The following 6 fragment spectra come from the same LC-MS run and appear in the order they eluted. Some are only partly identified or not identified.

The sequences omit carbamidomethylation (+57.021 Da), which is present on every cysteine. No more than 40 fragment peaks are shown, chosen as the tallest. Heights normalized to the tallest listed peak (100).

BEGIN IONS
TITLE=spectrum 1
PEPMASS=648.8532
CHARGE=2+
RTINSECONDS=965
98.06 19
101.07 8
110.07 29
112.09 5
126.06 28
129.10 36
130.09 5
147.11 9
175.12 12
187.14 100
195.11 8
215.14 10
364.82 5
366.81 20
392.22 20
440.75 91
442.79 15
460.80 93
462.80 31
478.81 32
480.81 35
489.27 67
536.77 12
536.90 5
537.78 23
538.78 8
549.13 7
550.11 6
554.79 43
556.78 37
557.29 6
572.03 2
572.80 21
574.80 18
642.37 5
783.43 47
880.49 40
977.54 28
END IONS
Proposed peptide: no peptide assigned

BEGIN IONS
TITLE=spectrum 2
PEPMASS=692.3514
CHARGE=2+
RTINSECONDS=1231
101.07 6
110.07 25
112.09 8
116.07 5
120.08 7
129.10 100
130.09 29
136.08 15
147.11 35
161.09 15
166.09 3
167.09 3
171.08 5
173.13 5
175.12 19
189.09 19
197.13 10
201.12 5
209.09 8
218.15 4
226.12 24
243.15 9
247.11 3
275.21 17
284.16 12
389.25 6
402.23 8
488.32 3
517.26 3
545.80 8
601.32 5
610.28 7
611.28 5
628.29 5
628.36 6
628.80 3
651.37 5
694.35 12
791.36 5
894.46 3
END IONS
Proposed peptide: no confident match

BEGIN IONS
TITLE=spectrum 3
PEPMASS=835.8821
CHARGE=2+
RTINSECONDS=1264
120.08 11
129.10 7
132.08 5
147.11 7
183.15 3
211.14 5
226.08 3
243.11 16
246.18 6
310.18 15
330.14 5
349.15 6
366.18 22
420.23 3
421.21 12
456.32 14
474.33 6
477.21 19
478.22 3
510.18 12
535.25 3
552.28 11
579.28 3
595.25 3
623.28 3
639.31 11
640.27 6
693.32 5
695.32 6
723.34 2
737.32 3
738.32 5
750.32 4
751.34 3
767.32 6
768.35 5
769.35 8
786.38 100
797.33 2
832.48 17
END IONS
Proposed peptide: not identified

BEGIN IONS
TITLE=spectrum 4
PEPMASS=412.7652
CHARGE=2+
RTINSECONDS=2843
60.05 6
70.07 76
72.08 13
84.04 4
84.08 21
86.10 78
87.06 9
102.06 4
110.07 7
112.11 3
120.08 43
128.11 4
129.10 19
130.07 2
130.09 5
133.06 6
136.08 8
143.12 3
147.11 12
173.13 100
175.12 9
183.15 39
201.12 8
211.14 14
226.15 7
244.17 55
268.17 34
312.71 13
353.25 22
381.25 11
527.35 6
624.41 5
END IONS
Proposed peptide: SLPIGIPK
How sure: more likely than not, 65%
Labelled peaks: 60.05 a1 | 70.07 P immonium | 84.08 K-NH3 immonium | 86.10 L/I immonium | 129.10 y1-H2O | 130.09 y1-NH3 | 147.11 y1 | 173.13 a2 | 183.15 LP-CO internal | 201.12 b2 | 211.14 LP internal | 226.15 y2-H2O | 244.17 y2 | 268.17 PIG internal | 312.71 y6^2 | 381.25 LPIG internal | 527.35 y5 | 624.41 y6

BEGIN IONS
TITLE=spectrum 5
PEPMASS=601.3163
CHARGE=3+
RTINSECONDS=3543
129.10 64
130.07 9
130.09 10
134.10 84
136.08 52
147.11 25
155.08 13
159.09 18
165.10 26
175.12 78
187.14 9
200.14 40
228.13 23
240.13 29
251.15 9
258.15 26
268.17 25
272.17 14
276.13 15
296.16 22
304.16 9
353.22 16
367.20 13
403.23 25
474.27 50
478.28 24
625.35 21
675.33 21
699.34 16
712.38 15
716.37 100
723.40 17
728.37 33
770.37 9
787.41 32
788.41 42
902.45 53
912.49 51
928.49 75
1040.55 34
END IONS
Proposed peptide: NIIHFYNLANQAVER
How sure: almost certain, 99%
Molecular formula: C81H124N24O23 | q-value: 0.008 | Order not fixed by the main ion series: N1-I2, I3-H4, N10-Q11
Labelled peaks: 136.08 Y immonium | 175.12 y1 | 200.14 a2 | 228.13 b2 | 251.15 IH internal | 304.16 y2 | 403.23 y3 | 474.27 y4 | 478.28 b4 | 625.35 b5 | 699.34 y6-NH3 | 716.37 y6 | 770.37 y7-NH3 | 787.41 y7 | 788.41 b6 | 902.45 b7

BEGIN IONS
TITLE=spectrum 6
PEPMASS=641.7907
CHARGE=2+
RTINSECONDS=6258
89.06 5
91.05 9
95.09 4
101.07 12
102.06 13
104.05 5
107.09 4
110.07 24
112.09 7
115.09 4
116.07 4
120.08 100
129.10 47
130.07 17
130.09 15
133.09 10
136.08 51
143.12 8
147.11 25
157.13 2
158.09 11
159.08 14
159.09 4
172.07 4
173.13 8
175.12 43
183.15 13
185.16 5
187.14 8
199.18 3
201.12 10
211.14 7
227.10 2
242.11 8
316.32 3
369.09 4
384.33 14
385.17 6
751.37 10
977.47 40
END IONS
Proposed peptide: not identified

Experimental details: Organism: Arabidopsis thaliana. The study sought candidate interactors of post-Golgi Rab GTPases in Arabidopsis roots. GFP-tagged RAB-A5c, RAB-A2a and RAB-G3f were pulled down with anti-GFP beads from crosslinked microsomes, with untagged wild-type Col-0 plants as control, about three replicates per line. Interactor lists were ranked by comparing the proteomes. Recorded for this sample: strain: Col-0; material: roots; treatment: naphthyl acetic acid; dose: 5 µM; time: 3 days after treatment (17 days growth); medium: 0.3x Murashige and Skoog, 1% sucrose, liquid; extract: anti-GFP co-immunoprecipitation of crosslinked microsomes. Digestion protease: trypsin. Instrument = Q Exactive.